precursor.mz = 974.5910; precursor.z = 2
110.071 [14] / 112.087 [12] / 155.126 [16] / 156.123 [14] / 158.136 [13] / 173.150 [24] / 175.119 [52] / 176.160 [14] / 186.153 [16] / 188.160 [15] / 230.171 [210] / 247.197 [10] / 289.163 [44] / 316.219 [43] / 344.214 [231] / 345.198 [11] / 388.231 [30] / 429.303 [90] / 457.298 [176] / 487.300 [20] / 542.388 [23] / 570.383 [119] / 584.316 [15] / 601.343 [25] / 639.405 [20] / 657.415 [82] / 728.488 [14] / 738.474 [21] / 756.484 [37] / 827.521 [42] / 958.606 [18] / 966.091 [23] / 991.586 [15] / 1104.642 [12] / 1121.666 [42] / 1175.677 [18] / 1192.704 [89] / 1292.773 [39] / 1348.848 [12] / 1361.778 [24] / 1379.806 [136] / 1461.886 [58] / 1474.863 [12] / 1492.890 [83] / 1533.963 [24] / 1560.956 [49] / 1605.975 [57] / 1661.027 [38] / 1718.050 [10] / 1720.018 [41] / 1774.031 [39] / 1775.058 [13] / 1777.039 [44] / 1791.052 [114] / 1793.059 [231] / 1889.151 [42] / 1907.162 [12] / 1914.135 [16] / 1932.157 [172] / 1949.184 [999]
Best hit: [TMT6plex]-NLLSVAYK[TMT6plex]NVVGGR (high, 99%)
Modifications: a TMT 6/10/11-plex tag on the N-terminus and a TMT 6/10/11-plex tag on K8
Elemental formula: C82[13C]8H152N22[15N]2O23
Precursor mass error: +0.2 ppm
Intensity explained: 41%
Backbone bonds with an ion: 12 of 13
Protein's organism: Homo sapiens
Precursor neutral mass: 1947.167 Da
Peak identities: imm R-NH3 112.087; y1 175.119; cleaved tag 230.171; y3 289.163; a1 316.219; b1 344.214; y4 388.231; a2 429.303; b2 457.298; y5 487.300; a3 542.388; b3 570.383; y6-NH3 584.316; y6 601.343; b4-H2O 639.405; b4 657.415; a5 728.488; b5-H2O 738.474; b5 756.484; b6 827.521; y7 958.606; y8-NH3 1104.642; y8 1121.666; y9-NH3 1175.677; y9 1192.704; y11-NH3 1361.778; b9 1461.886; y12-NH3 1474.863; b10 1560.956

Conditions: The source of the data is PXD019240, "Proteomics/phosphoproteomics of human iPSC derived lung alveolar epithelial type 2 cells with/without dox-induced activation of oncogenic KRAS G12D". Taxonomy: Homo sapiens. Recorded for this sample: strain: iPSC line with NKX2-1 GFP and SFTPC tdTomato reporters; material: iPSC-derived alveolar epithelial type 2 cells; genotype: doxycycline-inducible KRAS G12D in AAVS1; extract: whole proteome; tmt mix: doxycycline vs vehicle. Proteolysis was carried out with trypsin. Mass spectrometer: Q Exactive HF-X. These are deconvoluted peaks, so an ion of higher charge, the precursor included, can appear at its 1+ m/z.